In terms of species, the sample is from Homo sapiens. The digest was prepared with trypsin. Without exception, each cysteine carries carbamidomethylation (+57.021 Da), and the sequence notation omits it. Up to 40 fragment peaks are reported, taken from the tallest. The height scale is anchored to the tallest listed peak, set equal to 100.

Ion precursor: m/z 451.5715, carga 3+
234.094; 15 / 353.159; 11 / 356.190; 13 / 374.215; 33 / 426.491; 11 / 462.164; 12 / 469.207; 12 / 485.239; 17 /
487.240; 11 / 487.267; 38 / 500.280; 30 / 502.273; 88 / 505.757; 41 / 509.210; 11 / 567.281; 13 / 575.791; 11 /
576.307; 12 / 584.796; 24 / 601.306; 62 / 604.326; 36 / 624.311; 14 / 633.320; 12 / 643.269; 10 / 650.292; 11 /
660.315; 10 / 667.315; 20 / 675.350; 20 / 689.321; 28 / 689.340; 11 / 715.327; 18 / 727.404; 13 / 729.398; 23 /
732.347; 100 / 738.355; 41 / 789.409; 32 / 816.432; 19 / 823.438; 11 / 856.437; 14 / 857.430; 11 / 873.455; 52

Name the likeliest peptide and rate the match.
AIGTHGSNIQQAR (confidence 99%)

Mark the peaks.
374.215 = y3 | 502.273 = y4 | 729.398 = y6 | 816.432 = y7 | 873.455 = y8 | 505.757 = y9^2 | 584.796 = y11^2 | 624.311 = b7 | 738.355 = b8 | 856.437 = y8-17 | 575.791 = y11-18^2 | 353.159 = internal-GTHG

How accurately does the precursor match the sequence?
Calculated m/z 451.5725 implies an error of -2.2 ppm.

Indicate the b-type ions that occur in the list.
b7 and b8.

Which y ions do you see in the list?
y3, y4, y6, y7, y8, y9 and y11.

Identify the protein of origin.
RNA-binding protein FXR1 (FXR1, P51114), residues 233 to 245.